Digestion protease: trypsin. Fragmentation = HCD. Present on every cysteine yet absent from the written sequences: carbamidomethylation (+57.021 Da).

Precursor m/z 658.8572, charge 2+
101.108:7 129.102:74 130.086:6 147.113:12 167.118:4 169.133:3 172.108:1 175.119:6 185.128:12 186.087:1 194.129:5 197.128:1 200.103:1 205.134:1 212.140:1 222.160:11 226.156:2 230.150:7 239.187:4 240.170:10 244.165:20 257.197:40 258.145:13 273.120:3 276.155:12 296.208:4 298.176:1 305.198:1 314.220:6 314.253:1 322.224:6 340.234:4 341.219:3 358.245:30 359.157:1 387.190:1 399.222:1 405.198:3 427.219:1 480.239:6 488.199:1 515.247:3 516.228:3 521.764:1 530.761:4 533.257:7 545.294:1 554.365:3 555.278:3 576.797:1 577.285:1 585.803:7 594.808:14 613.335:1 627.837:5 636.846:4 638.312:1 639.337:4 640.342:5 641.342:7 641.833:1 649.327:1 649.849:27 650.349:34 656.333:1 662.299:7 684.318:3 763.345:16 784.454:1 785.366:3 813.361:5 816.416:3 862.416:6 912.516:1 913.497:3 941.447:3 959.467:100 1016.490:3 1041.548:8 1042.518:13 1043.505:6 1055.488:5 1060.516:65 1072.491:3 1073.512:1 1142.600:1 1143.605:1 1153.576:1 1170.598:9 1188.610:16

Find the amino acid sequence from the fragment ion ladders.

A neutral mass of 1315.700 Da follows from the precursor at m/z 658.8572 with charge 2+.

y series, reading in from the C-terminus, initial value water plus a proton (19.018):
y1 147.113: +128.095 = K
y2 276.155: +129.042 = E
y3 405.198: +129.043 = E
y4 533.257: +128.059 = Q
y5 662.299: +129.042 = E
y6 763.345: +101.046 = T
y7 862.416: +99.071 = V
y8 959.467: +97.051 = P
y9 1060.516: +101.049 = T
y10 1188.610: +128.094 = K
Spacing between the final y ion and MH+: 128.10 = K

For the b series, read from the N-terminus and start from a proton (1.007):
b2 257.197: +256.190 = perhaps K + K
b3 358.245: +101.048 = T
b5 554.365: +196.120 = a gap, perhaps P + V
b7 784.454: +230.089 = a gap, perhaps E + T, or M + V
b8 912.516: +128.062 = Q
b9 1041.548: +129.032 = E
b10 1170.598: +129.050 = E
Last b -> MH+ - H2O (whole peptide): 128.10 = K

Peptide: KKTPVTEQEEK | calculated mass: 1315.698 Da.

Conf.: almost certain, 99%
Interpreted peaks: 147.113 -> y1 +K; 276.155 -> y2 +E; 405.198 -> y3 +E; 533.257 -> y4 +Q; 662.299 -> y5 +E; 763.345 -> y6 +T; 862.416 -> y7 +V; 959.467 -> y8 +P; 480.239 -> y8++; 1060.516 -> y9 +T; 530.761 -> y9++; 1188.610 -> y10 +K; 594.808 -> y10++; 257.197 -> b2 +KK; 358.245 -> b3 +T; 554.365 -> b5 +PV; 784.454 -> b7 +TE; 912.516 -> b8 +Q; 1041.548 -> b9 +E; 1170.598 -> b10 +E; 585.803 -> b10++; 129.102 -> y1-H2O; 130.086 -> y1-NH3; 258.145 -> y2-H2O; 387.190 -> y3-H2O; 515.247 -> y4-H2O; 516.228 -> y4-NH3; 239.187 -> b2-H2O; 240.170 -> b2-NH3; 340.234 -> b3-H2O; 341.219 -> b3-NH3; 1153.576 -> b10-NH3; 576.797 -> b10-H2O++; 577.285 -> b10-NH3++; 101.108 -> a1; 1142.600 -> a10; 649.849 -> precursor-H2O++; 650.349 -> precursor-NH3++; 169.133 -> PV-CO internal; 197.128 -> PV internal; 212.140 -> KT-H2O internal; 230.150 -> KT internal; 298.176 -> TPV internal; 359.157 -> TEQ internal; 399.222 -> TPVT internal; 427.219 -> PVTE internal; 488.199 -> TEQE internal; 555.278 -> PVTEQ internal; 684.318 -> PVTEQE internal; 1143.605 -> a10 M+1